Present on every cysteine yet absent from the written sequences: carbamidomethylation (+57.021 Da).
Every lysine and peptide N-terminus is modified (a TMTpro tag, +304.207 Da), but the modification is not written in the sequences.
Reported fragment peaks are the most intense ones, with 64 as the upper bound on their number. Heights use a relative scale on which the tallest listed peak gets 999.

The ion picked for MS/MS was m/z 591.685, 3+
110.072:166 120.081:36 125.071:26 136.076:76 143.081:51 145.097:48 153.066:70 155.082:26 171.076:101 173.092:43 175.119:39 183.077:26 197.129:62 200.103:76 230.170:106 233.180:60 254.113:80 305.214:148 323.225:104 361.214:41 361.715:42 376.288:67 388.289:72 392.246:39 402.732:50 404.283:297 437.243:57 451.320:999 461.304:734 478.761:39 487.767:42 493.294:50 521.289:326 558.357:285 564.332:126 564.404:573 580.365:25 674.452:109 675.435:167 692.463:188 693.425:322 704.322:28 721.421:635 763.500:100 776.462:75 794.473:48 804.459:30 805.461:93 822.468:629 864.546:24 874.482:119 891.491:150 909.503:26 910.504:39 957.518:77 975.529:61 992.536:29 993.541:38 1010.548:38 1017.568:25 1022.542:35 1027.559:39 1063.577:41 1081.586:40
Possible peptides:
1. VGPYTSTAQLK: secure
Formula: C68[13C]14H135N15[15N]4O23; Share of listed intensity explained: 71%; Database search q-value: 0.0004; Measured neutral mass: 1772.033 Da; Residues whose order the peaks leave open: none
Peak assignments: 136.08 is imm. Y; 145.10 is internal TA-CO; 155.08 is internal GP; 173.09 is internal TA; 200.10 is internal AQ; 305.21 is intact tag; 376.29 is a1; 404.28 is b1; 451.32 is y1; 461.30 is b2; 558.36 is b3; 564.40 is y2; 674.45 is y3-H2O; 675.44 is y3-NH3; 692.46 is y3; 693.43 is a4; 721.42 is b4; 763.50 is y4; 794.47 is a5; 804.46 is b5-H2O; 822.47 is b5; 864.55 is y5; 891.49 is b6-H2O; 909.50 is b6; 992.54 is b7-H2O; 1010.55 is b7; 1063.58 is b8-H2O; 1081.59 is b8

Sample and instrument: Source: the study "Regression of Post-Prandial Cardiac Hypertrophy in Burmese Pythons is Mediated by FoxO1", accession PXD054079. The sample was prepared from Python bivittatus. Experimental condition: material: heart ventricle tissue; mixed: pooled feeding timepoints (TMT multiplex). Digestion: trypsin. Instrument of acquisition: Q Exactive HF-X. Processing: isotope clusters collapsed and converted to charge 1; other peaks left as measured.